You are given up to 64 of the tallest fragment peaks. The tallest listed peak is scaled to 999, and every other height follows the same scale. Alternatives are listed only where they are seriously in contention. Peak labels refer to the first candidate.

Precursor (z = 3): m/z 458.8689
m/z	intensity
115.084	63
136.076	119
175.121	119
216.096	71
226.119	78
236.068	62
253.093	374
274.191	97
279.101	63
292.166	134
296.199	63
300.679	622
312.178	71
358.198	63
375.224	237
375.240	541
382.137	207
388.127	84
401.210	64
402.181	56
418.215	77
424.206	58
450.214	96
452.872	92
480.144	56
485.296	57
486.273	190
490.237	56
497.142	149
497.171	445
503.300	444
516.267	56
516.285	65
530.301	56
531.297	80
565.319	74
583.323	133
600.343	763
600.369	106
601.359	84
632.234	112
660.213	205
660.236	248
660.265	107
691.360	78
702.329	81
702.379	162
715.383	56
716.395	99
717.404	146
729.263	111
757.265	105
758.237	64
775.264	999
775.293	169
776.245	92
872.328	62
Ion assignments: y1 175.121 | y2 274.191 | y3 375.240 | y4 503.300 | y5²⁺ 300.679 | y6 715.383 | y6²⁺ 358.198 | b2 253.093 | b3 382.137 | b4 497.171 | b5 660.236 | b6 775.264 | b7 872.328 | y4-H2O 485.296 | y4-NH3 486.273 | y5-NH3 583.323 | y5-NH3²⁺ 292.166 | precursor-H2O³⁺ 452.872 | int. DY 279.101 | Imm-Y 136.076
Top hit: DHEDYDPQTVR
How sure: very strong, 99%
Molecular formula: C57H83N17O23
Monoisotopic mass: 1373.5848 Da
Explained intensity: 55%
Backbone bonds with an ion: 9 of 10
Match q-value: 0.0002
Observed mass: 1373.585 Da

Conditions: Organism of origin: Homo sapiens. Deep proteome profiling of a human induced pluripotent stem cell line by single-shot LC-MS/MS on a two-meter monolithic silica C18 capillary column without prefractionation. there are no experimental groups. Recorded for this sample: strain: 414C2 induced pluripotent stem cell line; material: cells. The protease here was trypsin. The mass spectrometer used for acquisition was TripleTOF 5600.